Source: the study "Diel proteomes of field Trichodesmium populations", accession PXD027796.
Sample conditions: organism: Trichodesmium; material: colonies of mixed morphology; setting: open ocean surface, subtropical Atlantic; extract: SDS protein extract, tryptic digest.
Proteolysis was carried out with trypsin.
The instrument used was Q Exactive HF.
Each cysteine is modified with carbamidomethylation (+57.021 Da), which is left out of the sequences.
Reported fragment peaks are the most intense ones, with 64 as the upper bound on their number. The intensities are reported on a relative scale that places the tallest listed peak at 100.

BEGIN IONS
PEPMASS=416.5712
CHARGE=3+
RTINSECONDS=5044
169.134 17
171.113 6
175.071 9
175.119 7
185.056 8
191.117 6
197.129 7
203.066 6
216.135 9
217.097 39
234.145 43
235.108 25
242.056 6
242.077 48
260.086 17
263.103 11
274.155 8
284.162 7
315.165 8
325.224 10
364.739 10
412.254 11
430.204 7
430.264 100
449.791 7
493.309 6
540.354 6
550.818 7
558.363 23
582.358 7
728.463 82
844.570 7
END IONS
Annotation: 234.15 is y2 +SK, 430.26 is y4 +PV, 558.36 is y5 +K, 728.46 is y7 +GI, 364.74 is y7++, 449.79 is y9++ +GI, 493.31 is y10++ +S, 550.82 is y11++ +D, 263.10 is b2 +FD, 216.14 is y2-H2O, 412.25 is y4-H2O, 540.35 is y5-H2O, 235.11 is a2, 169.13 is internal-PV-CO, 171.11 is internal-GI, 175.07 is internal-DS-CO, 185.06 is internal-DS-H2O, 197.13 is internal-PV, 203.07 is internal-DS, 242.08 is internal-DSG-H2O, 260.09 is internal-DSG, 284.16 is internal-PVS, 315.17 is internal-SGIG, 325.22 is internal-KPV
Best hit: FDSGIGIKPVSK
Confidence in the match: high
Could also be: none found
PTMs: none
Elemental formula: C57H94N14O17
Calculated mass: 1246.6921 Da
Explained intensity: 85%
Precursor neutral mass: 1246.692 Da
Order not fixed by the main ion series: G4-I5, G6-I7, P9-V10, S11-K12